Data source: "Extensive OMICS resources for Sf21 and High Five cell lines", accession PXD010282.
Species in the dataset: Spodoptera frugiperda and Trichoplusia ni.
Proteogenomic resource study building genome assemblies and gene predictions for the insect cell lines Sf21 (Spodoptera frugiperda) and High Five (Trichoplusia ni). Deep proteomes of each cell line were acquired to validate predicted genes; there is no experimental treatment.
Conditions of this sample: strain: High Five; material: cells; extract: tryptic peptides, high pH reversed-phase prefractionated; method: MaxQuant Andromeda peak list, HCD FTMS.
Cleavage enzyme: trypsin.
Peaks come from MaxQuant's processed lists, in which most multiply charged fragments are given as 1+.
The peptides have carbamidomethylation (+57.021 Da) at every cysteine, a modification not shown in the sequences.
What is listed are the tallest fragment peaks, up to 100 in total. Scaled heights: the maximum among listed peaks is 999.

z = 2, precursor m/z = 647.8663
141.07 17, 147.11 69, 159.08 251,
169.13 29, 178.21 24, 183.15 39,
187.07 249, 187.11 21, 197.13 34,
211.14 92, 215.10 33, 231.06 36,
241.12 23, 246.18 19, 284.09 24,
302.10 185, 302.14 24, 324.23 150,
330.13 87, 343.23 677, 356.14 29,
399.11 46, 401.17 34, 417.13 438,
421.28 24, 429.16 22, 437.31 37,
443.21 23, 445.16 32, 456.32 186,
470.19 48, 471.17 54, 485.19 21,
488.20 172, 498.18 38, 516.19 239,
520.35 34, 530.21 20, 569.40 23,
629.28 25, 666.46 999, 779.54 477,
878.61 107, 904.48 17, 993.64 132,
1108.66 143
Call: DADDVIPILPVK (99%)
Formula: C59H99N13O19
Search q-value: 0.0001
Protein match: TIP41-like protein (LOC113508434, A0A7E5X4F0)
Species: Trichoplusia ni
Precursor neutral mass: 1293.718 Da
Residues whose order the peaks leave open: D1-A2
Matched peaks:
| m/z | ion |
|---|---|
| 147.11 | y1+ |
| 159.08 | a2+ |
| 169.13 | int(PV-CO) |
| 183.15 | int(IP-CO) |
| 187.07 | b2+ |
| 187.11 | int(DV-CO) |
| 197.13 | int(PV) |
| 211.14 | int(IP) |
| 215.10 | int(DV) |
| 231.06 | int(DD) |
| 246.18 | y2+ |
| 284.09 | b3-H2O+ |
| 302.10 | b3+ |
| 324.23 | int(IPI) |
| 330.13 | int(DDV) |
| 343.23 | y3+ |
| 399.11 | b4-H2O+ |
| 401.17 | int(ADDV) |
| 417.13 | b4+ |
| 421.28 | int(PILP) |
| 437.31 | int(IPIL) |
| 443.21 | int(DDVI) |
| 456.32 | y4+ |
| 488.20 | a5+ |
| 498.18 | b5-H2O+ |
| 516.19 | b5+ |
| 520.35 | int(PILPV) |
| 569.40 | y5+ |
| 629.28 | b6+ |
| 666.46 | y6+ |
| 779.54 | y7+ |
| 878.61 | y8+ |
| 993.64 | y9+ |
| 1108.66 | y10+ |